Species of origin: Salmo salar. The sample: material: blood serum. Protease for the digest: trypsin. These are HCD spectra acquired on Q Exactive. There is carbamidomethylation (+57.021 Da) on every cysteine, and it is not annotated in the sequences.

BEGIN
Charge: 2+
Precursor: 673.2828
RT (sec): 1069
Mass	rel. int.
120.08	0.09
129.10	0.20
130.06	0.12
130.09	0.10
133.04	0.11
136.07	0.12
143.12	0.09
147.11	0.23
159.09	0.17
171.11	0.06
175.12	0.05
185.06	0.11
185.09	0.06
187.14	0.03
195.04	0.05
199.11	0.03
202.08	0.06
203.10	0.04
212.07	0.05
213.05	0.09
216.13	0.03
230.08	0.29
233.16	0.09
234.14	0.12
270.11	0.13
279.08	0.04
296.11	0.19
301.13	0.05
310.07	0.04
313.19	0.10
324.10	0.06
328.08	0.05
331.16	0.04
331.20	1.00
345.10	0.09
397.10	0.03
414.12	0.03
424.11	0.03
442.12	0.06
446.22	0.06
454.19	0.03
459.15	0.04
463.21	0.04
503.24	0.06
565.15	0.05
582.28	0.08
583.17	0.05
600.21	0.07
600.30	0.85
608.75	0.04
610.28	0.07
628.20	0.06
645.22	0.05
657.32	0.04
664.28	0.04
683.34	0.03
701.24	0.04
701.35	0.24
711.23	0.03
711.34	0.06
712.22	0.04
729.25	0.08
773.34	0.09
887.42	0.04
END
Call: DNDNWTPGDPSK (prob. 0.99)
Modifications: none
Mass error: -5.3 ppm
Intensity explained: 70%
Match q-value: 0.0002
Order not fixed by the main ion series: D1-N2
Peak annotations: 147.11 (y1 +K), 234.14 (y2 +S), 331.20 (y3 +P), 446.22 (y4 +D), 503.24 (y5 +G), 600.30 (y6 +P), 701.35 (y7 +T), 887.42 (y8 +W), 230.08 (b2 +DN), 345.10 (b3 +D), 459.15 (b4 +N), 645.22 (b5 +W), 129.10 (y1-H2O), 130.09 (y1-NH3), 216.13 (y2-H2O), 313.19 (y3-H2O), 582.28 (y6-H2O), 683.34 (y7-H2O), 212.07 (b2-H2O), 213.05 (b2-NH3), 328.08 (b3-NH3), 442.12 (b4-NH3), 628.20 (b5-NH3), 729.25 (b6-NH3), 202.08 (a2), 664.28 (precursor-H2O^2), 171.11 (internal TP-CO), 185.09 (internal PS), 199.11 (internal TP), 270.11 (internal PGD), 301.13 (internal NW), 159.09 (imm(W))